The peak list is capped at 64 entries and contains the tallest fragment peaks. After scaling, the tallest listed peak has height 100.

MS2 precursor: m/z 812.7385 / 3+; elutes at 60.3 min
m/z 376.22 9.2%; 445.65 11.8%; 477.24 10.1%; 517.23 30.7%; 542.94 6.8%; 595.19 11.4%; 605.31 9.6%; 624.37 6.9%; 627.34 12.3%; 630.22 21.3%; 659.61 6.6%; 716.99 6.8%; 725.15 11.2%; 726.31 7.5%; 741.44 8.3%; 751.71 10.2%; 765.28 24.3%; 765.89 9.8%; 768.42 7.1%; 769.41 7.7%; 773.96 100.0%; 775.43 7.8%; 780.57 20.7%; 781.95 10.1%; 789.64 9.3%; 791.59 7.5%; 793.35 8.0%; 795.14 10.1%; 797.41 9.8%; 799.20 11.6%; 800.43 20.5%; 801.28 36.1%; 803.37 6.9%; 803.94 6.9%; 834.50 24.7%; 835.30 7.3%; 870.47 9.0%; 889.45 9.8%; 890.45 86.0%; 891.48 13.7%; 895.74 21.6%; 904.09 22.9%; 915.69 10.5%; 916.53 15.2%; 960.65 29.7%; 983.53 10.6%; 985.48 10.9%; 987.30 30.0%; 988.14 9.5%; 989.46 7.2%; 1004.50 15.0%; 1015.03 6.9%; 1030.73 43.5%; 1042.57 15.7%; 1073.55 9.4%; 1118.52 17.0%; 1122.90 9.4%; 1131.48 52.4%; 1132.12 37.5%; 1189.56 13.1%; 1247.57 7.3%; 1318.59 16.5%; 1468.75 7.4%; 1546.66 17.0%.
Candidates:
1. [+229.1629]-IANVNEDGFENNPYLDQVR (0.99)
PTMs: a TMT 6/10/11-plex tag on the N-terminus | Calculated mass: 2435.1920 Da | Bonds covered: 13 of 18 | From protein: Ribosome-binding ATPase YchF (ychF, P0ABU3) | Residues whose order the peaks leave open: I1-V4, D16-V18
Fragment matches:
  445.65 y7^2
  517.23 y4
  595.19 b9^2
  624.37 y10^2
  627.34 b4
  630.22 y5
  716.99 b11^2
  741.44 b5
  773.96 b12^2
  793.35 y6
  870.47 b6
  890.45 y7
  891.48 y7+i
  904.09 b14^2
  960.65 b15^2
  985.48 b7
  1004.50 y8
  1042.57 b8
  1118.52 y9
  1131.48 b18^2
  1189.56 b9
  1247.57 y10
  1318.59 b10
  1546.66 b12

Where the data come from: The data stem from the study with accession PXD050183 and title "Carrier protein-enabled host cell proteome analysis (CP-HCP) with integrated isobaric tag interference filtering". The sample comes from Escherichia coli. Sample details: strain: DH5-alpha; material: cell lysate digest; medium: LB broth. Proteins were cut into peptides with trypsin. The measurements used Orbitrap Fusion as the mass spectrometer and CID for fragmentation. Fragment tolerance: 0.5 m/z.